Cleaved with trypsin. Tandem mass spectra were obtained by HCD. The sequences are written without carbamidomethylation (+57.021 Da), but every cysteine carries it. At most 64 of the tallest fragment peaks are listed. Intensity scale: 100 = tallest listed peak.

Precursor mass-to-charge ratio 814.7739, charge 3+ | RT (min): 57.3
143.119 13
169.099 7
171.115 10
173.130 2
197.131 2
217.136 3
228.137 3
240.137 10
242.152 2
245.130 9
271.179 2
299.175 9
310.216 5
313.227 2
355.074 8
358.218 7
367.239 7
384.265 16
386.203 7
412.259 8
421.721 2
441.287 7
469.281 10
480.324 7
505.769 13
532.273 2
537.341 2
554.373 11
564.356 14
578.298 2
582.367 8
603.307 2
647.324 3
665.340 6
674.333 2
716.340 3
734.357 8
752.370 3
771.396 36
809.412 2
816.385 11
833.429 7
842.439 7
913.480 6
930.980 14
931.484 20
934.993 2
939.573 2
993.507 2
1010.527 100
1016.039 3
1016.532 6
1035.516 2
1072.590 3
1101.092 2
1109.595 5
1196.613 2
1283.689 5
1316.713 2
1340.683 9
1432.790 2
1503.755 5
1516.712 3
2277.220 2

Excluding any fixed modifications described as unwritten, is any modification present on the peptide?
No modification to report.

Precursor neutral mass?
That works out to 2441.300 Da: (m/z − 1.00728) × 3.

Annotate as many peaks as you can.
1010.527 (y10+), 771.396 (y7+), 931.484 (y18++ M+1), 384.265 (a5+), 930.980 (y18++), 564.356 (b7-H2O+), 143.119 (a2+), 505.769 (y10++), 554.373 (a7+), 469.281 (b6+), 171.115 (b2+), 240.137 (PAA internal), 245.130 (PF internal), 299.175 (b4+), 1340.683 (y14+), 582.367 (b7+), 412.259 (b5+), 386.203 (y7++), 441.287 (a6+), 358.218 (IPF internal), 842.439 (y8+), 169.099 (PA internal), 913.480 (y9+), 1016.532 (y20++ M+1), 665.340 (PFLYGS internal), 1503.755 (y15+), 1109.595 (y11+), 228.137 (GLG internal), 752.370 (y15++), 1016.039 (y20++), 217.136 (PF-CO internal), 1072.590 (y21++), 1101.092 (y22++), 993.507 (y10-NH3+), 271.179 (a4+), 603.307 (y5+), 1196.613 (y12+), 421.721 (y8++), 532.273 (y4+), 197.131 (VP internal), 939.573 (b10+), 1432.790 (b15+), 242.152 (b3+)

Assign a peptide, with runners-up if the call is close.
GLAGLGIPFLYGSSVPAAPAAYHGR
Certainty: 99%

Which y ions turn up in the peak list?
y4, y5, y7, y8, y9, y10, y11, y12, y14, y15, y18, y20, y21 and y22.

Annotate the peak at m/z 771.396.
m/z 771.396 is labelled y7+, which refers to the last 7 residues (PAAYHGR), charge 1+.

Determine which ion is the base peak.
The signal at m/z 1010.527 corresponds to y10+, namely the last 10 residues (PAAPAAYHGR), charge 1+.

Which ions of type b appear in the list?
b2, b3, b4, b5, b6, b7, b10 and b15.